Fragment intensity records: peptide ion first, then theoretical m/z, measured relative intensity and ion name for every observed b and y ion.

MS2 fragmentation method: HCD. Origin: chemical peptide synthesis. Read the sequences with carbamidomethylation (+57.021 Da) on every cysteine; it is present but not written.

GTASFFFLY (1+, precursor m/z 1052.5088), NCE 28
159.076 184 b2
182.081 79 y1
230.114 79 b3
317.146 447 b4
464.214 683 b5
589.302 263 y4
611.282 999 b6
736.370 79 y5
758.351 736 b7
871.435 421 b8

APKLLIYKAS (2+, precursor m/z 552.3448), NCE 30
106.050 77 y1
169.097 435 b2
177.087 307 y2
297.192 461 b3
305.182 461 y3
410.276 717 b4
464.305 666 b8++
468.245 410 y4
468.300 461 y8++
499.823 871 b9++
516.826 999 y9++
523.360 512 b5
581.329 384 y5
636.444 640 b6
694.413 615 y6
799.508 743 b7
807.497 461 y7
927.603 128 b8
935.592 333 y8

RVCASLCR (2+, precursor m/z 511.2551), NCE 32
175.119 999 y1
256.177 59 b2
335.150 39 y2
416.207 59 b3
448.234 98 y3
487.245 118 b4
535.266 118 y4
574.277 431 b5
606.303 137 y5
687.361 960 b6
766.333 607 y6
847.391 568 b7
865.402 783 y7